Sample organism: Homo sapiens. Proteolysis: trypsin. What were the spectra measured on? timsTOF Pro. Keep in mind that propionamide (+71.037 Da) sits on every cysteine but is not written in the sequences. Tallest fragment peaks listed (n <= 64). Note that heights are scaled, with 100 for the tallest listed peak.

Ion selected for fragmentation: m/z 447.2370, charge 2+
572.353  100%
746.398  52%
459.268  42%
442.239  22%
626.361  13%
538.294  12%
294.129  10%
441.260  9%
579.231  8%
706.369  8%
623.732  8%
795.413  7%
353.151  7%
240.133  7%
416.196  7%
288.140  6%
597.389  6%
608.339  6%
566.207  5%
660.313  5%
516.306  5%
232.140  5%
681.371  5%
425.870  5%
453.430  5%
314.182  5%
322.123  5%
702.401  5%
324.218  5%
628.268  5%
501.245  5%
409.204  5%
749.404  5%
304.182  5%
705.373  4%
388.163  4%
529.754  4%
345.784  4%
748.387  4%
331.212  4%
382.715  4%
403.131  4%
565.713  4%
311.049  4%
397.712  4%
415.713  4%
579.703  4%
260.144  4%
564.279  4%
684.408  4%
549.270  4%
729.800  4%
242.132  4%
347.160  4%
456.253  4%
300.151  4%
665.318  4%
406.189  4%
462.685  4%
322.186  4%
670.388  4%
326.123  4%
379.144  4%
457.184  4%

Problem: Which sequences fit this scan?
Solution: FCIQVGR
Estimated probability: 99%
Other candidates: none found

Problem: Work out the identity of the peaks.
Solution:
mz,ion
232.140,y2
260.144,internal CI-CO
288.140,internal CI
294.129,a2
314.182,y3-NH3
322.123,b2
331.212,y3
416.196,internal CIQ
441.260,y4-H2O
442.239,y4-NH3
459.268,y4
572.353,y5
746.398,y6